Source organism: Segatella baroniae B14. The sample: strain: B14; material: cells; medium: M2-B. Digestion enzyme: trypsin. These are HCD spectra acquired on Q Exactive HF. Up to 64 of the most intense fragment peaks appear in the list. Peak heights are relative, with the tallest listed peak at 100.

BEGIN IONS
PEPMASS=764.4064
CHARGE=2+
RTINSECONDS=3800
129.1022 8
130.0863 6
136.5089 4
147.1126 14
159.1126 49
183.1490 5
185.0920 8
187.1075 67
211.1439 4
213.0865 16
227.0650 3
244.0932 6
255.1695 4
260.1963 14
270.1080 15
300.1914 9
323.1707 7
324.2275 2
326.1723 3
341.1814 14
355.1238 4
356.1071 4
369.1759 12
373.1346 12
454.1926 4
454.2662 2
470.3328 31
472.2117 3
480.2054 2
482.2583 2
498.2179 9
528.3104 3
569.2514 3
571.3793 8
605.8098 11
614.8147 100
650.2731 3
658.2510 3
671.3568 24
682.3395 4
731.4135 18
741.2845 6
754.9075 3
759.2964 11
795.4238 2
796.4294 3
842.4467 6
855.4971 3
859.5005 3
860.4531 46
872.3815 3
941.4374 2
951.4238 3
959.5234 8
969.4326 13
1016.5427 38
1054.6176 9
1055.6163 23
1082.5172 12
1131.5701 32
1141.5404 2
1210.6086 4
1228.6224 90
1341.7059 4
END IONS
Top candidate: SVLPDGVEC[+57.0215]TPIIK
P(correct): 0.99
Other candidates: none found
Modified residues: carbamidomethylation on C9 | Elemental formula: C67H114N16O22S | Error: -2.1 ppm | Cleavages seen: 11 of 13 | Residues whose order the peaks leave open: S1-V2, P11-I12
Matched peaks: y1-H2O 129.1022, y1-NH3 130.0863, y1 147.1126, a2 159.1126, internal LP-CO 183.1490, internal PD-CO 185.0920, b2 187.1075, internal LP 211.1439, internal PD 213.0865, y2 260.1963, internal PDG 270.1080, b3 300.1914, internal PII 324.2275, internal LPD 326.1723, internal PDGV 369.1759, y4 470.3328, internal PDGVE 498.2179, y5 571.3793, y11-H2O^2 605.8098, y11^2 614.8147, internal PDGVEC[+57.0215] 658.2510, y12^2 671.3568, y6 731.4135, y7-H2O 842.4467, y7 860.4531, y8 959.5234, y9 1016.5427, y10 1131.5701, y11-H2O 1210.6086, y11 1228.6224, y12 1341.7059